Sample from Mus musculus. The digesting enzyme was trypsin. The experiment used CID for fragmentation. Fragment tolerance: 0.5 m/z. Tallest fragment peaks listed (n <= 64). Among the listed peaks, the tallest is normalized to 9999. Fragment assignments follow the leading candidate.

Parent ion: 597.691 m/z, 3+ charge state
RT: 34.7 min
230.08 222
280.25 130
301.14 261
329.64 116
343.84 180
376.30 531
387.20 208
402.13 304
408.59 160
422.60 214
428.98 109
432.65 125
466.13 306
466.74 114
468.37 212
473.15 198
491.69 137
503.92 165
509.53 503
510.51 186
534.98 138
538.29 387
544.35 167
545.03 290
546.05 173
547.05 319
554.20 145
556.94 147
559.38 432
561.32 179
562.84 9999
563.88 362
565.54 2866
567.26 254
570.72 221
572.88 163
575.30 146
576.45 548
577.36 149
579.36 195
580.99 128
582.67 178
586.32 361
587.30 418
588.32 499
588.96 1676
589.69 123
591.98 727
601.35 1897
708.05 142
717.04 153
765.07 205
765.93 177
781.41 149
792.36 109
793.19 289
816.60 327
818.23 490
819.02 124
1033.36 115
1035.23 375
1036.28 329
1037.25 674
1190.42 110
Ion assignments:
- y1 +K(tmt), 376.30
- y3 +PQ, 601.35
- y3++, 301.14
- b1 +(tmt)-K(tmt), 587.30
- b7++, 538.29
- a1, 559.38
What it could be:
1) (tmt)-K(tmt)VSASSGDPQK(tmt): secure, 99%
PTMs: a TMT 6/10/11-plex tag on the N-terminus, a TMT 6/10/11-plex tag on K1 and a TMT 6/10/11-plex tag on K11
Chemical formula: C69[13C]12H138N17[15N]3O24
Bond coverage: 4 of 10
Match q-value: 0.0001
Observed mass: 1790.051 Da
Order not shown by the fragments: V2-G7, P9-Q10